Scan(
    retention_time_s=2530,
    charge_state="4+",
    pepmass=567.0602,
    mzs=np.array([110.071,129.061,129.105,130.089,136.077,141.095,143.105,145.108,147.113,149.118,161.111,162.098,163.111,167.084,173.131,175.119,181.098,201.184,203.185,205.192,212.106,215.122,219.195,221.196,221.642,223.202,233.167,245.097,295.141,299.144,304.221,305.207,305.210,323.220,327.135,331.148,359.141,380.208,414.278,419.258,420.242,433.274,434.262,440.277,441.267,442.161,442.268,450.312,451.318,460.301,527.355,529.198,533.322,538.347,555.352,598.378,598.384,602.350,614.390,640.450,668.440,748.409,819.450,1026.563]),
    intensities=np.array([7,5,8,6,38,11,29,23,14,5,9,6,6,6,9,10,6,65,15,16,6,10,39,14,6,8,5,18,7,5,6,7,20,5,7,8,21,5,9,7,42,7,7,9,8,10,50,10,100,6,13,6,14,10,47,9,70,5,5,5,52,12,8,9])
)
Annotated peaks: y1 +K(itraq8) (451.318); y2 +F (598.384); b1 +(itraq8)-H (442.268); b1^2 (221.642); b2 +L (555.352); b3 +I (668.440); b6 +PM(ox)N (1026.563); a1 (414.278); a2 (527.355); a3 (640.450); immonium H (110.071); tag ion (305.210)
Interpretation: (itraq8)-HLIPM(ox)NPNDDSLFK(itraq8) - good
Mods: an iTRAQ 8-plex tag on the N-terminus, oxidation on M5 and an iTRAQ 8-plex tag on K14; Theoretical neutral mass: 2264.2085 Da; Precursor error: +1.4 ppm; Intensity explained: 38%; Bond coverage: 6 of 13; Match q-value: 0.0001; From protein: Plastin-1 (PLS1, Q14651); Location: 144-157; Taxon: Homo sapiens; Measured neutral mass: 2264.212 Da; Stretches of unproven order: P4-N6, P7-L12

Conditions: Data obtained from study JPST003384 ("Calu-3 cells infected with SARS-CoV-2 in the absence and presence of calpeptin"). Taxon: Homo sapiens. Sample conditions: strain: Calu-3; material: cells. Protein digestion was performed with trypsin. Acquisition instrument: TripleTOF 5600.